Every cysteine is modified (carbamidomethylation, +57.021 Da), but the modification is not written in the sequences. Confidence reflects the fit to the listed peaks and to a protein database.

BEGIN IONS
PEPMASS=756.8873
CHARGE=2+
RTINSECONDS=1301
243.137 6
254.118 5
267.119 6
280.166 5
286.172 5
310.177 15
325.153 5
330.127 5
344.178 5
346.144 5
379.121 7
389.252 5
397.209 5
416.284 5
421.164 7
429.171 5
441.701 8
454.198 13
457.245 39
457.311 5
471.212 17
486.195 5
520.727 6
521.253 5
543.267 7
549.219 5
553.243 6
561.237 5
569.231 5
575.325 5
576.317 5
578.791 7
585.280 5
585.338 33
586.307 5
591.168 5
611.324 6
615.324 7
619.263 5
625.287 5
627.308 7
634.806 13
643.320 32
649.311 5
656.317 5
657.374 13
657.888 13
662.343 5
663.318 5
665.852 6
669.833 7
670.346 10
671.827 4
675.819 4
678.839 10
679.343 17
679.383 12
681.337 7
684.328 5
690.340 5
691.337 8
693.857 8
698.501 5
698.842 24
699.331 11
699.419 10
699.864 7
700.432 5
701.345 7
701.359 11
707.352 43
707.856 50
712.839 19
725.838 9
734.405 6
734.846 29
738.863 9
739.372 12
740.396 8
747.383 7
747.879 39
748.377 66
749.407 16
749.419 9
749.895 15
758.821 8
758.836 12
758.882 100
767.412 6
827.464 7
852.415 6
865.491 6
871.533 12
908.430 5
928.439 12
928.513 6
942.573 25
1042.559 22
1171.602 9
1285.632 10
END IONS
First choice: VGANENTEIKFYK
ID confidence: 99%
Modified residues: none | Precursor mass error: -1.3 ppm | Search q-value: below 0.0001 | Observed mass: 1511.760 Da
Assignments:
y2: 310.177
b4-17: 325.153
internal-IKF: 389.252
internal-ANEN: 429.171
b5-17: 454.198
y3: 457.245
b5: 471.212
y4: 585.338
y9^2: 586.307
y10-17^2: 634.806
y10^2: 643.320
y11-18^2: 669.833
y11^2: 678.839
y12-17^2: 698.842
y12^2: 707.352
y12^2 iso1: 707.856
prec-18^2: 747.879
prec-17^2: 748.377
y6: 827.464
b9: 928.439
y7: 928.513
y8: 1042.559
y9: 1171.602
y10: 1285.632

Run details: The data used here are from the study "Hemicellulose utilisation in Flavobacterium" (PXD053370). Origin (species): Flavobacterium sp. F52. Cultures harvested at mid-late growth, lysed by boiling in LDS buffer, single SDS-PAGE gel band excised, reduced/alkylated, trypsin digested; nanoLC-ESI-MS/MS on Orbitrap Fusion, 60 min gradient, 25 cm column; MaxQuant LFQ. Sample details: strain: DSM2064 (UW101); material: whole cells; medium: minimal A medium with glucose. The protein sample was treated with trypsin for digestion. Spectra were acquired on Orbitrap Fusion.